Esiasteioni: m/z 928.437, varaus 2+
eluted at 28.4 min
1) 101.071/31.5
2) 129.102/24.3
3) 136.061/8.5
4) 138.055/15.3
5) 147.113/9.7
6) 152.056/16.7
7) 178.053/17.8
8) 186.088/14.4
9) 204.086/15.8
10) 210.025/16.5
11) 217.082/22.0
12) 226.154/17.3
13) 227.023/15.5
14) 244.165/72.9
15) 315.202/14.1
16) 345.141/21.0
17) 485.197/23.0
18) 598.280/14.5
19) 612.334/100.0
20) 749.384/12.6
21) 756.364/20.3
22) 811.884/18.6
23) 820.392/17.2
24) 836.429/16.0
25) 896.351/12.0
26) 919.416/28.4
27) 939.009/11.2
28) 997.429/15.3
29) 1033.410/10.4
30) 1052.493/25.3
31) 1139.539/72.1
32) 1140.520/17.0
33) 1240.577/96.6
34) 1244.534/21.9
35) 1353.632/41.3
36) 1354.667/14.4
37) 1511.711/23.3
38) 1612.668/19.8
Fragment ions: 147.113 -> y1, 244.165 -> y2, 315.202 -> y3, 612.334 -> y6, 749.384 -> y7, 836.429 -> y8, 1052.493 -> y10, 1139.539 -> y11, 1240.577 -> y12, 1511.711 -> y15, 756.364 -> y15^2, 820.392 -> y16^2, 217.082 -> b2, 345.141 -> b3, 1244.534 -> b12, 129.102 -> y1-18, 226.154 -> y2-18, 811.884 -> y16-17^2, 485.197 -> b5-18, 598.280 -> b6-18, 919.416 -> parent-18^2, 186.088 -> int(QG), 101.071 -> Q immonium
Top hit: SEQGTLTSSESHPEAAPK (confidence 99%)
Modifications: none
Molecular formula: C76H122N22O32
Explained intensity: 74%
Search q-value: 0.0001
Organism: Homo sapiens

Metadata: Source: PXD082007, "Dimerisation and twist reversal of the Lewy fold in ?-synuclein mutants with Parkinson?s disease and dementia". The sample under study is from Homo sapiens. The sample: material: brain; extract: sarkosyl-insoluble fraction; method: label-free LC-MS/MS, Q Exactive Plus. Enzyme used for proteolysis: trypsin. The data were collected using HCD fragmentation.